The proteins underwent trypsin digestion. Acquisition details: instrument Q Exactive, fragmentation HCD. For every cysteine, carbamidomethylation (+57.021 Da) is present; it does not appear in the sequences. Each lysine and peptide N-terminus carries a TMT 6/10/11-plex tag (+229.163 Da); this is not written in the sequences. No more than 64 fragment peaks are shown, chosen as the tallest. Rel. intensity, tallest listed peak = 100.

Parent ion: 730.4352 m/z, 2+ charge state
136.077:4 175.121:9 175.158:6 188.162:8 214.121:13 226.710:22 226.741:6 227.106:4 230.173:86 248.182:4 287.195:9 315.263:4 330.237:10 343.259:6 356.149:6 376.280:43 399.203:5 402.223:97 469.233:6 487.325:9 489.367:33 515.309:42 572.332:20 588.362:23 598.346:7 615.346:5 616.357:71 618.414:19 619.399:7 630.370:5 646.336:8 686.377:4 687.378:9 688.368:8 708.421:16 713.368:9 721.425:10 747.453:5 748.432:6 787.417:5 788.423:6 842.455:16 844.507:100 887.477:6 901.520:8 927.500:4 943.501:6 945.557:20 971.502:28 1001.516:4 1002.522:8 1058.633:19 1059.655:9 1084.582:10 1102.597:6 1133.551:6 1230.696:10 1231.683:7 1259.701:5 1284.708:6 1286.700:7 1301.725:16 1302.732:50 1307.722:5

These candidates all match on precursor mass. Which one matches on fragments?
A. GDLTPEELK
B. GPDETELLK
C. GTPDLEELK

The peptide is GDLTPEELK (A).

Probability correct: 0.99
Matched peaks:
mz,ion
376.28,y1
489.37,y2
618.41,y3
747.45,y4
844.51,y5
945.56,y6
1058.63,y7
287.20,b1
402.22,b2
515.31,b3
616.36,b4
842.46,b6
971.50,b7
1084.58,b8
598.35,b4-18
588.36,a4
943.50,a7
721.43,prec-18^2
227.11,int PE
356.15,int PEE
469.23,int PEEL
230.17,tag ion